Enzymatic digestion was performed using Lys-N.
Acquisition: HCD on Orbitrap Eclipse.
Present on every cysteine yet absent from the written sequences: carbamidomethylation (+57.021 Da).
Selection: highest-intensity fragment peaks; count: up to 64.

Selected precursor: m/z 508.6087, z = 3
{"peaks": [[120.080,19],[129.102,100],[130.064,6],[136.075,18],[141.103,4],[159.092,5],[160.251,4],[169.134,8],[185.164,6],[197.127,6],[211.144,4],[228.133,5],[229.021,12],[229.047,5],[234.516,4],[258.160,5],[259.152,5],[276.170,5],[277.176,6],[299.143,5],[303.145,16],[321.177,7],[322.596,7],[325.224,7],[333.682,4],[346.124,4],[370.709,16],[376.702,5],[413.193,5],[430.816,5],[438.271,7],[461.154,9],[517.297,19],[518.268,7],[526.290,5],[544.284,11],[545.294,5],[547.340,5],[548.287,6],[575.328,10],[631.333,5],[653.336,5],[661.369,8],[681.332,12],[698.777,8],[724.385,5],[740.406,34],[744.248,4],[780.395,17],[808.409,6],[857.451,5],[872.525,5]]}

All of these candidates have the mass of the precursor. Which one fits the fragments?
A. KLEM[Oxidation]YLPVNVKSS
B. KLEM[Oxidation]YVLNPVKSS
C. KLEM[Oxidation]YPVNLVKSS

B, peptide KLEM[Oxidation]YVLNPVKSS.

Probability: 99%
Peak identities: y3 +KSS (321.177) | y5 +PV (517.297) | y5^2+ (259.152) | y6 +N (631.333) | b4 (518.268) | b5 +Y (681.332) | b6 +V (780.395) | b9-NH3^2+ (544.284) | a5 (653.336) | internal-PVK (325.224) | immonium Y (136.075)